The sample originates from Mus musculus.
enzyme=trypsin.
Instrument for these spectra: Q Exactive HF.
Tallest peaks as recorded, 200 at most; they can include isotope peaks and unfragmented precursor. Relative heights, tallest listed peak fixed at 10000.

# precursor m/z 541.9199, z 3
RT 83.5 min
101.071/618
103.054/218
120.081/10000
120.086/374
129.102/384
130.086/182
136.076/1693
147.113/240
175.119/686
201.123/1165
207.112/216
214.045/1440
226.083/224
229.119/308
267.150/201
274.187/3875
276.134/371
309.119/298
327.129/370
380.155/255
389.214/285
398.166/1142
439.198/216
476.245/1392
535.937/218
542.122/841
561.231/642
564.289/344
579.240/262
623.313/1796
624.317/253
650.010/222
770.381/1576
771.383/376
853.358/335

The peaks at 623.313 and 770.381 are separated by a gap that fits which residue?
Peak-to-peak difference 147.068; matches phenylalanine (F), residue mass 147.068.

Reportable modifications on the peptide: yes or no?
Negative.

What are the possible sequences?
* ENTAYFQFFSDVR - very strong

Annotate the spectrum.
175.12: y1 +R; 274.19: y2 +V; 389.21: y3 +D; 476.25: y4 +S; 623.31: y5 +F; 770.38: y6 +F; 579.24: b5; 226.08: b2-H2O; 327.13: b3-H2O; 398.17: b4-H2O; 561.23: b5-H2O; 276.13: int(FQ); 439.20: int(YFQ); 101.07: immonium Q; 120.08: immonium F; 136.08: immonium Y; 624.32: y5 M+1; 771.38: y6 M+1

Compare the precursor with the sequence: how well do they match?
The calculated m/z equals 541.9195; accordingly, the error equals +0.8 ppm.

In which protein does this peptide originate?
Plectin (Plec, Q9QXS1), residues 865 to 877.